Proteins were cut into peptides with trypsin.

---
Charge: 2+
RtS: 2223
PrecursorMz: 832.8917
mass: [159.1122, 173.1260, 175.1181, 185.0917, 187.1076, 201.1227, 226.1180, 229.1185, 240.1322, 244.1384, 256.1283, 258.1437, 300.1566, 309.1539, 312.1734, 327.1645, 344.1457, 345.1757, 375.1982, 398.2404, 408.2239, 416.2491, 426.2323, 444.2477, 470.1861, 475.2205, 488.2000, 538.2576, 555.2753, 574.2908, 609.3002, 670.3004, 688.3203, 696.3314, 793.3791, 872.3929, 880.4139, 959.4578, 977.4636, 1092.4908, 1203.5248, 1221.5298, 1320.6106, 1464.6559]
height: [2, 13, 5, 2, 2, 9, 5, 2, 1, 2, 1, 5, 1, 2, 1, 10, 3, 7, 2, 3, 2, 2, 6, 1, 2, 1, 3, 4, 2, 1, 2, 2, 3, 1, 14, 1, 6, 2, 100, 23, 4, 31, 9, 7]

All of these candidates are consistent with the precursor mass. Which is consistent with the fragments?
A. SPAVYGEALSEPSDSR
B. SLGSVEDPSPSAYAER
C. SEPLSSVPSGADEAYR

Choice B (SLGSVEDPSPSAYAER). Counting the matched b and y ions gives 3 for A, 18 for B and 2 for C.

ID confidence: 99%
Peak assignments:
int. SV-CO: 159.1122
a2: 173.1260
y1: 175.1181
int. PS: 185.0917
int. SV: 187.1076
b2: 201.1227
int. VE: 229.1185
b3-H2O: 240.1322
int. PSA: 256.1283
b3: 258.1437
b4-H2O: 327.1645
int. VED: 344.1457
b4: 345.1757
y3: 375.1982
a5: 416.2491
b5-H2O: 426.2323
b5: 444.2477
y4: 538.2576
b6-H2O: 555.2753
y5: 609.3002
b7-H2O: 670.3004
b7: 688.3203
y6: 696.3314
y7: 793.3791
b9: 872.3929
y8: 880.4139
y9-H2O: 959.4578
y9: 977.4636
y10: 1092.4908
y11-H2O: 1203.5248
y11: 1221.5298
y12: 1320.6106
y14: 1464.6559